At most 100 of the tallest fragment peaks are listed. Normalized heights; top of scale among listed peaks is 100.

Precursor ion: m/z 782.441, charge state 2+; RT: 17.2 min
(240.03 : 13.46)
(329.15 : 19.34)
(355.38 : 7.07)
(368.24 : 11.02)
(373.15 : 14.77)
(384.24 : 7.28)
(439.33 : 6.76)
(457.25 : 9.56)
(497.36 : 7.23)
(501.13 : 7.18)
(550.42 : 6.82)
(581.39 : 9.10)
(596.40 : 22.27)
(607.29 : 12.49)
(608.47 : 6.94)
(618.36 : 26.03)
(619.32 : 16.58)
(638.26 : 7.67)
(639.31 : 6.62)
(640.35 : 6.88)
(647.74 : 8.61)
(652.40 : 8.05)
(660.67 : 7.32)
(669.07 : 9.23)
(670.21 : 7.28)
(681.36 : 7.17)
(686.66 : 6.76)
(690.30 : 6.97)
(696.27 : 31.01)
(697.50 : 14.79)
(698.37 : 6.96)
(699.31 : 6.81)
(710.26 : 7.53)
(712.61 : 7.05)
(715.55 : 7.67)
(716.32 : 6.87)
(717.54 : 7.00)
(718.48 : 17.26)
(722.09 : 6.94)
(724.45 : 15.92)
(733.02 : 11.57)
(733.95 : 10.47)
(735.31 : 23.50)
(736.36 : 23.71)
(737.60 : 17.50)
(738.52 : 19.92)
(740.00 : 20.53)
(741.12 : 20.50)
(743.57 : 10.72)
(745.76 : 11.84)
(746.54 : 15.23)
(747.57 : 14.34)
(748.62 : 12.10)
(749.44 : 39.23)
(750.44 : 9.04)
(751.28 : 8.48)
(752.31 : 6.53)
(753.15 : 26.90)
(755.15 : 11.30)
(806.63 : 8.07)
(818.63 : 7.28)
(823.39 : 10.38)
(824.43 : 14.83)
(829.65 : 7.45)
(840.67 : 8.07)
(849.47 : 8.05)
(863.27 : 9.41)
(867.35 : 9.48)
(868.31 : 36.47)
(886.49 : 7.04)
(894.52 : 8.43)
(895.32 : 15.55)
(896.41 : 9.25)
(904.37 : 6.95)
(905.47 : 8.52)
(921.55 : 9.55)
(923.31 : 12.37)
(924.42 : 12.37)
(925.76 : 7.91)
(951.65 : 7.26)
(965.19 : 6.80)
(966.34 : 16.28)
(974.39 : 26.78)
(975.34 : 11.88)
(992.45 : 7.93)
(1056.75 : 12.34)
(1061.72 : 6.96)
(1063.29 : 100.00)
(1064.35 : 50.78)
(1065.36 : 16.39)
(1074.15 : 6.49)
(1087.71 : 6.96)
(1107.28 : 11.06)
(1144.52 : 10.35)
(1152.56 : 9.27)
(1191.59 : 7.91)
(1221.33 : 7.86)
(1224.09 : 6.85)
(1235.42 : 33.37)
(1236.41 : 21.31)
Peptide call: TAAEKPAAKPAAKPAAA
Match probability: 99%
PTMs: none; Termini: one end was not made by the enzyme
Peak identities: y4 329.15 | b4 373.15 | y5 457.25 | b5 501.13 | y13++ 596.40 | y14++ 660.67 | b7 669.07 | y8 696.27 | b8-H2O 722.09 | b8 740.00 | y9 824.43 | b9 868.31 | y10 895.32 | y10 isotope 896.41 | b10 965.19 | y11 966.34 | y12 1063.29 | y12 isotope 1064.35 | b12 1107.28 | y13 1191.59 | b13 1235.42 | b13 isotope 1236.41

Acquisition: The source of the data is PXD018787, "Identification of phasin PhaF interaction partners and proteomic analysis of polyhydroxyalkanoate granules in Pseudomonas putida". This sample is of Pseudomonas putida KT2440 origin. Pull-down eluates or isolated PHA granules run briefly on SDS-PAGE, two gel slices trypsin-digested; nanoLC on Acclaim PepMap C18 (110 min gradient), LTQ-Orbitrap Velos positive mode, top-15 CID. Conditions of this sample: strain: KT2440; material: soluble cell lysate, Ni-Sepharose eluate; treatment: His6-PhaF bait pull-down; medium: M63 nitrogen-limited minimal medium with 15 mM sodium octanoate; time: 24 hours; extract: Ni-Sepharose affinity elution. Protein digestion was performed with trypsin. Acquisition details: instrument LTQ Orbitrap Velos, fragmentation CID. Low-resolution MS/MS; allow 0.5 m/z on fragment masses.